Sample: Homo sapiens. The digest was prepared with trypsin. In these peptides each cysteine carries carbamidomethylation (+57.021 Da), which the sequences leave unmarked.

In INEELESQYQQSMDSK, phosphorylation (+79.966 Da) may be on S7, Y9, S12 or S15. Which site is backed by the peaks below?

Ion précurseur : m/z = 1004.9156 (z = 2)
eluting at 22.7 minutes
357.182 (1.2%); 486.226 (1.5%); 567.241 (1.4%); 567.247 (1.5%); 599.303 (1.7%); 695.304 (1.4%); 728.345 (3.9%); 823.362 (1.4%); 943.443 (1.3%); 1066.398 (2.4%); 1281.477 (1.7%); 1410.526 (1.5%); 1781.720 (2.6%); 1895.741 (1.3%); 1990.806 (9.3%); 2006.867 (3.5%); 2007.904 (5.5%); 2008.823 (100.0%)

The peptide is INEELESQY(ph)QQSMDSK; the site is Y9. Looking at b(8) at 943.443 and y(8) at 1066.398, the match is with Y9, not with S7. Compatible with y(5) at 567.241, y(6) at 695.304 and y(7) at 823.362: Y9. Not compatible: S12. y(5) at 567.241, y(6) at 695.304 and y(7) at 823.362 can be matched with the modification on Y9, but not with it on S15.

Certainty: near certain, 99%
Assignments:
357.18	b(3)
486.23	b(4)
567.24	y(5)
599.30	b(5)
695.30	y(6)
728.35	b(6)
823.36	y(7)
943.44	b(8)
1066.40	y(8)
1281.48	y(10)
1410.53	y(11)
1781.72	y(14)
1895.74	y(15)
2008.82	precursor